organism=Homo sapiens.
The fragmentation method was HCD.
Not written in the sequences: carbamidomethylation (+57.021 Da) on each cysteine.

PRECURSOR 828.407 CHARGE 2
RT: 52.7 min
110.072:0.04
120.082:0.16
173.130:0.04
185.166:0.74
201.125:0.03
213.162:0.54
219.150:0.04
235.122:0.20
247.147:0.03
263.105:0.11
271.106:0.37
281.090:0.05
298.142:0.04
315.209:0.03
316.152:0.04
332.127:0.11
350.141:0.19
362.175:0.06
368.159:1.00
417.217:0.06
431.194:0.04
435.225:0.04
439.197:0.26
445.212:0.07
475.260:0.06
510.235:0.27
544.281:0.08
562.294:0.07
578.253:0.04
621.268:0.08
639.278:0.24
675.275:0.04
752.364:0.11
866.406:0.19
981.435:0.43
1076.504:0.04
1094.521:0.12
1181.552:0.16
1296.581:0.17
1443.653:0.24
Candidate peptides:
1. IVFDSIDNLEAAPHD | secure
Mods: none | Formula: C73H110N18O26 | Monoisotopic mass: 1654.7839 Da | Backbone bonds with an ion: 12 of 14 | Species: Homo sapiens | Stretches of unproven order: I1-V2, H14-D15
Peak identities: y3 = 368.159, a2 = 185.166, b2 = 213.162, y9 = 981.435, y2 = 271.106, y5 = 510.235, y4 = 439.197, y6 = 639.278, y13 = 1443.653, internal-PH = 235.122, y8 = 866.406, y12 = 1296.581, immonium F = 120.082, y11 = 1181.552, y10 = 1094.521, internal-FD = 263.105, y7 = 752.364, y6-H2O = 621.268, b5-H2O = 544.281, b5 = 562.294, internal-VFD = 362.175, b4 = 475.260, internal-VF-CO = 219.150, immonium H = 110.072, internal-DSI = 316.152, internal-DSI-H2O = 298.142, y10-H2O = 1076.504, internal-SI-CO = 173.130, internal-SI = 201.125, internal-VF = 247.147